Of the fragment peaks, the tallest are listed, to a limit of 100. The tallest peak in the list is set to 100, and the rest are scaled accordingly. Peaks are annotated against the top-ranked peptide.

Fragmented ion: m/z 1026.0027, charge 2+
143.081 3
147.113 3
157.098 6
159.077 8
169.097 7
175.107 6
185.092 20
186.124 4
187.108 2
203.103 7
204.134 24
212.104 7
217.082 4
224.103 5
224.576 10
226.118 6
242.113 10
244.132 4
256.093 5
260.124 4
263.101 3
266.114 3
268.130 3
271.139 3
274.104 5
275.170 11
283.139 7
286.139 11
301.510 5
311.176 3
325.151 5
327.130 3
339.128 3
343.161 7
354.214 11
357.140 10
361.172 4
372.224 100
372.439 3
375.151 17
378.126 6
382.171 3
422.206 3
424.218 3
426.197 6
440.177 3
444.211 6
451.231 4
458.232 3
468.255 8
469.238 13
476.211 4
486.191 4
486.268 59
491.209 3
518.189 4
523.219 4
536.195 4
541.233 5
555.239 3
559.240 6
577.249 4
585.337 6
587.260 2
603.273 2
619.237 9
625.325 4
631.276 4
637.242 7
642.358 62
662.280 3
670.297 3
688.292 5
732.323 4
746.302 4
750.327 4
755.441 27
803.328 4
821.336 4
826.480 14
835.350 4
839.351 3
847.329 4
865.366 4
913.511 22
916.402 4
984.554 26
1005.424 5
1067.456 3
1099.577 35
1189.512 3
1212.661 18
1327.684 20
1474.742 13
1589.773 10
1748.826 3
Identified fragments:
mz,ion
147.113,y1+
157.098,int(GV)
159.077,int(TG)
169.097,int(PA)
175.107,a2+
185.092,b2-H2O+
186.124,y2-H2O+
187.108,y2-NH3+
203.103,b2+
204.134,y2+
212.104,int(NP)
217.082,int(TD)
226.118,int(PAG)
242.113,int(TTG-H2O)
256.093,int(GTD-H2O)
260.124,int(TTG)
263.101,int(DF)
271.139,int(GVN)
274.104,int(GTD)
275.170,y3+
283.139,int(NPA)
286.139,b3-H2O+
343.161,b4-H2O+
354.214,y4-H2O+
361.172,b4+
372.224,y4+
375.151,int(TGTD)
444.211,b5-H2O+
469.238,y5-NH3+
486.268,y5+
559.240,b6-H2O+
577.249,b6+
585.337,y6+
625.325,y7-NH3+
642.358,y7+
755.441,y8+
821.336,b8-H2O+
826.480,y9+
839.351,b8+
913.511,y10+
984.554,y11+
1067.456,b10+
1099.577,y12+
1212.661,y13+
1327.684,y14+
1474.742,y15+
1589.773,y16+
Sequence: TTTGTDFDLDASAIGVNPAGK (confidence 99%)
Formula: C87H139N23O34
Calculated monoisotopic mass: 2049.9855 Da
Cleavages seen: 18 of 20
Precursor neutral mass: 2049.991 Da

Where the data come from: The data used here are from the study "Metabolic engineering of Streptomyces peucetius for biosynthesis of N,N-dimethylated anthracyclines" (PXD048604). In terms of species, the sample is from Streptomyces peucetius subsp. caesius. Cleavage enzyme: trypsin. Instrument: Q Exactive HF (fragmentation by HCD).